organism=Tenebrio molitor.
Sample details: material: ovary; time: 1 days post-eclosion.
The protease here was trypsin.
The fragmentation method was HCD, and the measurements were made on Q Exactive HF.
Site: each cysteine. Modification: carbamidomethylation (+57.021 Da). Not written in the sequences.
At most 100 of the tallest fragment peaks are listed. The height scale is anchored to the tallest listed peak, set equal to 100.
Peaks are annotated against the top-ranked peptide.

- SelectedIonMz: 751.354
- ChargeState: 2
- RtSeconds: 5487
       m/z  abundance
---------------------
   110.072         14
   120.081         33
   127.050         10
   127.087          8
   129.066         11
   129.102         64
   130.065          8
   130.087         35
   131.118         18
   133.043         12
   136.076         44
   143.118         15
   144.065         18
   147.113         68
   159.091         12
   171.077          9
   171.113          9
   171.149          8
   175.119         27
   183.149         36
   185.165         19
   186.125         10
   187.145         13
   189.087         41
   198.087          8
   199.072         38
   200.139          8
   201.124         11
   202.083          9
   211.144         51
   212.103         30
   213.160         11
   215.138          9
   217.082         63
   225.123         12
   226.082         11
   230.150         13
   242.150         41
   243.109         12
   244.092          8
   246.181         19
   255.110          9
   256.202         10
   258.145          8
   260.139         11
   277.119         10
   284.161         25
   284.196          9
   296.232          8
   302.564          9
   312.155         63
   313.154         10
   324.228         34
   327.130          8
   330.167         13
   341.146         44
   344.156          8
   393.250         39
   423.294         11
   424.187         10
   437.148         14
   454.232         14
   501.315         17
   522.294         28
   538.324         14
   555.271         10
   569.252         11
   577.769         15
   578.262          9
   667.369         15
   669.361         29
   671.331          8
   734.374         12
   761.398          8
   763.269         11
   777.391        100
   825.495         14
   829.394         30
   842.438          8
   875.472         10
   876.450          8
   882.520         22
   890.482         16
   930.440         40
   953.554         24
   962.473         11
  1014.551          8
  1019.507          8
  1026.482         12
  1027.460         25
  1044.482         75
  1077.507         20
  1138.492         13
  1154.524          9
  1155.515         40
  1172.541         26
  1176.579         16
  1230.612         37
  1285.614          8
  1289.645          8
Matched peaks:
147.113,y1 +K
246.181,y2 +V
393.250,y3 +F
522.294,y4 +E
669.361,y5 +F
829.394,y6 +C
930.440,y7 +T
1044.482,y8 +N
1172.541,y9 +Q
217.082,b2 +DT
330.167,b3 +L
129.102,y1-H2O
130.087,y1-NH3
1027.460,y8-NH3
1154.524,y9-H2O
1155.515,y9-NH3
577.769,y9-H2O 2+
578.262,y9-NH3 2+
199.072,b2-H2O
312.155,b3-H2O
189.087,a2
344.156,int. QNT
424.187,int. FEF
437.148,int. CFE
120.081,F immonium
133.043,C(cam) immonium
Best match: DTLQNTCFEFVK
Estimated confidence: 99%
Elemental formula: C66H100N16O22S
Theoretical neutral mass: 1500.6919 Da
Matched intensity: 42%
Bonds covered: 10 of 11
Measured neutral mass: 1500.693 Da
Residues whose order the peaks leave open: D1-T2